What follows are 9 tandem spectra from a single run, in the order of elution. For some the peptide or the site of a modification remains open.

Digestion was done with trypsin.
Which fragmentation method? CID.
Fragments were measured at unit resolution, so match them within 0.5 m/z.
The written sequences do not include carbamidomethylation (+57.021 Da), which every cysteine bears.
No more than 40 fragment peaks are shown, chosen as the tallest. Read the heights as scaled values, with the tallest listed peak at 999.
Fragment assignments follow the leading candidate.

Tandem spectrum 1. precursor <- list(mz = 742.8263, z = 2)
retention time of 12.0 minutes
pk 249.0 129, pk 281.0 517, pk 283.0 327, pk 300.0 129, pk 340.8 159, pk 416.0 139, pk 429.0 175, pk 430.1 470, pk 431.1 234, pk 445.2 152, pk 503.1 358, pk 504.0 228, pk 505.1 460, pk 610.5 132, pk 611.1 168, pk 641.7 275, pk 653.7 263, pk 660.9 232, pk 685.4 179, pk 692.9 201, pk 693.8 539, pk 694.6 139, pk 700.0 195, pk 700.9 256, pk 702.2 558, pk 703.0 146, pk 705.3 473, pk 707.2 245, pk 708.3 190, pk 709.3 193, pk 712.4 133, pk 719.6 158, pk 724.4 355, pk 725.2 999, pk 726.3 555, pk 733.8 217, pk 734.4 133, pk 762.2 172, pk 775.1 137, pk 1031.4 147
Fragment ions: y7 705.3; y13(2+) 641.7; b8-H2O 762.2; parent-H2O(2+) 733.8
Ranked matches:
1. TTSSTNSTPDSSGSR (uncertain)
Neutral mass: 1483.638 Da

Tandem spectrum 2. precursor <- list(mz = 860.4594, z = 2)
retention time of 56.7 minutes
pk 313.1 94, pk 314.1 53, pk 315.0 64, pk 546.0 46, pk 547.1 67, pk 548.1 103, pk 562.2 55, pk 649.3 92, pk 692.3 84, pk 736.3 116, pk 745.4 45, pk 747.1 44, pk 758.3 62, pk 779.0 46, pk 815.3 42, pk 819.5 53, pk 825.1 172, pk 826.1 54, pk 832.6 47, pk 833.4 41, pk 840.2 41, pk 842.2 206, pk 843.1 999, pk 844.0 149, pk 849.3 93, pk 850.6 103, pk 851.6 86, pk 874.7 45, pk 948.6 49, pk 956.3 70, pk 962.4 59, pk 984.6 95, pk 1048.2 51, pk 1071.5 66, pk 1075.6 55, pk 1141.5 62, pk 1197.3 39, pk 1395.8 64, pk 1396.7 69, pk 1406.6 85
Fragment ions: y5 562.2; y6 649.3; y7 736.3; y8 849.3; y9 962.4; y10 1075.6; b9 758.3; b11 984.6; b12 1071.5
Ranked matches:
1. GGSTAVTAILISSNDSVK (probable)
Mods: none
Neutral mass: 1718.904 Da
Order not shown by the fragments: G1-A8, N14-K18

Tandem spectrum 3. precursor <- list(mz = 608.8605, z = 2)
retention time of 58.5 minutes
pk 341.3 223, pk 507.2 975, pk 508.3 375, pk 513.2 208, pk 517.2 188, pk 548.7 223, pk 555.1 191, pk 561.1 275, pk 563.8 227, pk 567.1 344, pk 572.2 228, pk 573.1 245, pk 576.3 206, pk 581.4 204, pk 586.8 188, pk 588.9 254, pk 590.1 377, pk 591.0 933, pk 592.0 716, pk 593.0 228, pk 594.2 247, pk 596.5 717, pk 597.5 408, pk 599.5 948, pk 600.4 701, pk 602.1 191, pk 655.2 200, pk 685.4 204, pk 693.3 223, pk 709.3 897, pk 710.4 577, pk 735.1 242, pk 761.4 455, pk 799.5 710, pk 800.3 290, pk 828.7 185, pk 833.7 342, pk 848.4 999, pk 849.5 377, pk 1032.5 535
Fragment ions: y5 561.1; y7 761.4; y8 848.4; y10 1032.5; a4 341.3; parent-H2O(2+) 599.5; y8 M+1 849.5
Ranked matches:
1. IAAISSLETLAK (probable)
Mods: none
Neutral mass: 1215.706 Da
Order not shown by the fragments: I1-A2, A3-I4, S6-L7, E8-K12

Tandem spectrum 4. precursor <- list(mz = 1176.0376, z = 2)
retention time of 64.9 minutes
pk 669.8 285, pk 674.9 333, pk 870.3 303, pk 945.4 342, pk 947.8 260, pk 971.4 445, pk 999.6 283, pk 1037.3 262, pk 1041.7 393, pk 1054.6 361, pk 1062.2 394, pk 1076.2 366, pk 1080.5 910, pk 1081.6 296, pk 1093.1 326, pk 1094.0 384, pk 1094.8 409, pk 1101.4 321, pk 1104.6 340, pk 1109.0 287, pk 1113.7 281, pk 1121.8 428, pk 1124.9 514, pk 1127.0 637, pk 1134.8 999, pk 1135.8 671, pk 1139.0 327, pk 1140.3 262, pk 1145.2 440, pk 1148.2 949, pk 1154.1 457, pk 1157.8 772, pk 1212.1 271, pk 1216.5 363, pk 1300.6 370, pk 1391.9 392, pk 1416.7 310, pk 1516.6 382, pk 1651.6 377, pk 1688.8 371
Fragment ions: y10 1080.5; y12 1300.6; y14 1516.6; y16 1688.8; y10 M+1 1081.6
Ranked matches:
1. EGLESFTATDGYDYQGGSNVLK (uncertain)
Neutral mass: 2350.061 Da

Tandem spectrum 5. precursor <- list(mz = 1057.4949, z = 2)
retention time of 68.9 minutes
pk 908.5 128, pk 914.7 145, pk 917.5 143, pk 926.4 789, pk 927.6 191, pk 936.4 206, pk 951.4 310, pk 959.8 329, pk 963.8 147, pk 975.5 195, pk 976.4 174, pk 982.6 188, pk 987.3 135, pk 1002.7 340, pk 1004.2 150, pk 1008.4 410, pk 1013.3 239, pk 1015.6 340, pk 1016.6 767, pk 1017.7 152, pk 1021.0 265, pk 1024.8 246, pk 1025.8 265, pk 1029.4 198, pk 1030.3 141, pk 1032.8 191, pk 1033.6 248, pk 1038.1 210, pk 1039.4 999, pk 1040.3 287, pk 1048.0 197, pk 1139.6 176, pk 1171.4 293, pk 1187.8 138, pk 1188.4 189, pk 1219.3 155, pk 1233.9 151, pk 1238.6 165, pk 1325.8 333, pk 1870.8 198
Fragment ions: y8 926.4; y10 1139.6; y11 1325.8; b9 975.5; b11 1188.4; b17 1870.8; y8-H2O 908.5; b11-NH3 1171.4; y8 M+1 927.6
Ranked matches:
1. ETDDADAAWNVPLQACIPK (probable)
Mods: only the fixed ones
Neutral mass: 2112.975 Da
Order not shown by the fragments: E1-A8, N10-V11, P12-I17, P18-K19

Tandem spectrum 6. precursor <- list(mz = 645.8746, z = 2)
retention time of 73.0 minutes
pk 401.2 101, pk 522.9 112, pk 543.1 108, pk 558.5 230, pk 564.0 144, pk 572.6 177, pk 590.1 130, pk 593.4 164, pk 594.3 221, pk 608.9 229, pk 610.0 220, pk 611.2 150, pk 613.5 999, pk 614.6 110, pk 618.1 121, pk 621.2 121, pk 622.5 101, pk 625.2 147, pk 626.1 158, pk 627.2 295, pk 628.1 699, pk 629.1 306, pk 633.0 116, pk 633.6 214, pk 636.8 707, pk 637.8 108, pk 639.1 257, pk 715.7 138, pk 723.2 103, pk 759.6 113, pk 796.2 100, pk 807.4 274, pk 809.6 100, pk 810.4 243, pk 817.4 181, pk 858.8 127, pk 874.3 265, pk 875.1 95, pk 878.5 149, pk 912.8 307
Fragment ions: y7 807.4; y8 878.5; parent-H2O(2+) 636.8
Ranked matches:
1. LSVLAGDFLLSR (uncertain)
Neutral mass: 1289.735 Da

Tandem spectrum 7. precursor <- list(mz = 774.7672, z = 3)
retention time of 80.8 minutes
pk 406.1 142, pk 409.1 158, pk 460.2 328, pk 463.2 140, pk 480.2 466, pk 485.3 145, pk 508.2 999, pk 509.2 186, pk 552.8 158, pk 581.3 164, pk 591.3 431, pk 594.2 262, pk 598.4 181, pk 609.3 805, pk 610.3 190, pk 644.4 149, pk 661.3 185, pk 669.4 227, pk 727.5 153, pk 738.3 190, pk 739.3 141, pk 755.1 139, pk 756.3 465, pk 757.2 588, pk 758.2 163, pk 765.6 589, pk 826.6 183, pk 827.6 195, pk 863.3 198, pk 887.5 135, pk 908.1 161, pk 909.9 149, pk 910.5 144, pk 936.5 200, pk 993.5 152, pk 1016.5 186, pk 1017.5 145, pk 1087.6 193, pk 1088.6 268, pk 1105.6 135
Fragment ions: y5 485.3; y6 598.4; y7 669.4; y10 936.5; y11 993.5; y20(2+) 909.9; b18(2+) 827.6; b19(2+) 863.3; b24(2+) 1088.6
Ranked matches:
1. SFVAVGVDPAVMGVGPAVAIPAAVK (probable)
Mods: none
Neutral mass: 2321.280 Da
Order not shown by the fragments: S1-V5, G6-V14, P16-V18, P21-V24

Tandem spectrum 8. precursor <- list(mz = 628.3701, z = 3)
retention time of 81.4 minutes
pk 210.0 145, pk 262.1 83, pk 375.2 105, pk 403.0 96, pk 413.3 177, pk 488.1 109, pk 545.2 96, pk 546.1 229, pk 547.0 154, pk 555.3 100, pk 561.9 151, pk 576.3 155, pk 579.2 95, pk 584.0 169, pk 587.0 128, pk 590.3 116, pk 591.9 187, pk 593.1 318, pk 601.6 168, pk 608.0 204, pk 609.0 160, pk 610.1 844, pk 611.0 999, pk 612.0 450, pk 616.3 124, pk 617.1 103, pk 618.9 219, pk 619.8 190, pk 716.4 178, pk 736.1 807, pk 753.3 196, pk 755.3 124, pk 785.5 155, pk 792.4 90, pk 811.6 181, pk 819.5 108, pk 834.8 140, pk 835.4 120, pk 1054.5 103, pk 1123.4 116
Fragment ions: y2 262.1; y3 375.2; y6 716.4; y9(2+) 546.1; y10(2+) 610.1; y13(2+) 736.1; y14(2+) 785.5; y15(2+) 834.8; b4 413.3; b8 792.4; b10 1054.5; b14(2+) 755.3; y5 or y10-H2O(2+) 601.6; b15(2+) or y7-H2O 811.6
Ranked matches:
1. ITVVPPGKDFIDIILSR (secure)
Mods: none
Neutral mass: 1882.088 Da
Order not shown by the fragments: I1-T2, P5-G7, D9-F10, D12-I14, S16-R17

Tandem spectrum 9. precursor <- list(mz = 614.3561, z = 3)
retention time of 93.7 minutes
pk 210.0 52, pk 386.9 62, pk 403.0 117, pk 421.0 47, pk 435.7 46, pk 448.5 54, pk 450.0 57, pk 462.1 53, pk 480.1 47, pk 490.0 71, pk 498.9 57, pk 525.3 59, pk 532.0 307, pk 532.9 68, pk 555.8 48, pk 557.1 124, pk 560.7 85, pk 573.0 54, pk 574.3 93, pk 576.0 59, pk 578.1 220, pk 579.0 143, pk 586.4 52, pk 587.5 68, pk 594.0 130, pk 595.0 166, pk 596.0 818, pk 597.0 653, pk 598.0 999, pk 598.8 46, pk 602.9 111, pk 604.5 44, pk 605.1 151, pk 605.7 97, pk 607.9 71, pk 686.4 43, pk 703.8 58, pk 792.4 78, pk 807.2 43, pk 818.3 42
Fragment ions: y6 792.4; y10(2+) 574.3; y13(2+) 686.4; b11(2+) 490.0; b12(2+) 525.3; b15(2+) 703.8
Ranked matches:
1. IIVSGGAPLAVAVEEFLR (probable)
Mods: none
Neutral mass: 1840.046 Da
Order not shown by the fragments: I1-G5, G6-P8, L9-V11, V13-E15, F16-R18